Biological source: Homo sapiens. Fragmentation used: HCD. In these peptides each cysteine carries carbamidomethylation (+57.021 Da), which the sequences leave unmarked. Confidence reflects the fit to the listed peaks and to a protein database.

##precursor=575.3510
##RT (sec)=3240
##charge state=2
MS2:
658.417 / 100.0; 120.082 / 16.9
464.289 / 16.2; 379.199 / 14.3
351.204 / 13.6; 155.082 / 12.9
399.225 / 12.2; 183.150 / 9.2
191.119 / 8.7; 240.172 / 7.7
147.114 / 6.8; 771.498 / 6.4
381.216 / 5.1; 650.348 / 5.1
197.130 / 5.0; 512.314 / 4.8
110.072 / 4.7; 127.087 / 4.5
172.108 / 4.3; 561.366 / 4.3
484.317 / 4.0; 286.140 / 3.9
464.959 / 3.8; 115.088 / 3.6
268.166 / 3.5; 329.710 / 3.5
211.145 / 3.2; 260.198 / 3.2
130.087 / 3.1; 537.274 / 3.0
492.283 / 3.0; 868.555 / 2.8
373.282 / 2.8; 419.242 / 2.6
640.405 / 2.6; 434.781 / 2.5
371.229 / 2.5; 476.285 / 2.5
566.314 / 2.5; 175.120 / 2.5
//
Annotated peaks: {"147.114": "y1 +K", "260.198": "y2 +I", "373.282": "y3 +L", "561.366": "y5 +ST", "658.417": "y6 +P", "329.710": "y6²⁺", "771.498": "y7 +L", "868.555": "y8 +P", "434.781": "y8²⁺", "379.199": "b4", "492.283": "b5 +L", "130.087": "y1-NH3", "640.405": "y6-H2O", "197.130": "a2", "351.204": "a4", "464.289": "a5", "127.087": "int GP-CO", "155.082": "int GP", "183.150": "int PL-CO", "211.145": "int PL", "268.166": "int IGP", "286.140": "int PST", "399.225": "int LPST"}
Match: [Gln->pyro-Glu]-QIGPLPSTLIK
Confidence: 99%
PTMs: cyclisation to pyroglutamate on the N-terminus; Elemental formula: C54H92N12O15; Calculated mass: 1148.6805 Da; Matched intensity: 74%; Source protein: Thioredoxin domain-containing protein 15 (TXNDC15, Q96J42); Stretches of unproven order: Q1-G3, S7-T8